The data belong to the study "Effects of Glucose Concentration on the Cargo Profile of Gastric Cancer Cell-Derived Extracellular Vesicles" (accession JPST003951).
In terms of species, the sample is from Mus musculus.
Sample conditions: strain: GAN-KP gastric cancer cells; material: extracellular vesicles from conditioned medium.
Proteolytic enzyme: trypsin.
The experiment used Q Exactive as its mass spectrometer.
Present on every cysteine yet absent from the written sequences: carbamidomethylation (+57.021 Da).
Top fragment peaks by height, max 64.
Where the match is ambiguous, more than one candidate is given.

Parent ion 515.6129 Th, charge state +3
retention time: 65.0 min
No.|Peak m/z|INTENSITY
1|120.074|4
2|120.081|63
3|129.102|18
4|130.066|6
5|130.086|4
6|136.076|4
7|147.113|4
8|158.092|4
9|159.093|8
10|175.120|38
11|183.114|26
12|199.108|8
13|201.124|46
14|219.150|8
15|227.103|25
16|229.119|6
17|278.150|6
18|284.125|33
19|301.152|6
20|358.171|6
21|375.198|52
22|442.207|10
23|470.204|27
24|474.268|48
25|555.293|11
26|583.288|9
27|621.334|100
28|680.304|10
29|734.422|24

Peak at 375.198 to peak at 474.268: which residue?
The separation is 99.070, consistent with valine (V) at residue mass 99.068.

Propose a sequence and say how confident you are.
1. EVPEGWLIFVAER | confident, 99%

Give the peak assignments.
[(120.081, "immonium F"), (158.092, "y1-NH3"), (159.093, "immonium W"), (175.120, "y1"), (199.108, "PE-CO internal"), (201.124, "a2"), (227.103, "PE internal"), (229.119, "b2"), (284.125, "PEG internal"), (358.171, "y3-NH3"), (375.198, "y3"), (470.204, "PEGW internal"), (474.268, "y4"), (583.288, "PEGWL internal"), (621.334, "y5"), (680.304, "b6-H2O"), (734.422, "y6")]

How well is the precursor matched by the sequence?
A theoretical m/z of 515.6084 puts the error at +8.7 ppm.

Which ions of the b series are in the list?
b2.

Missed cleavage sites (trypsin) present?
No site was missed.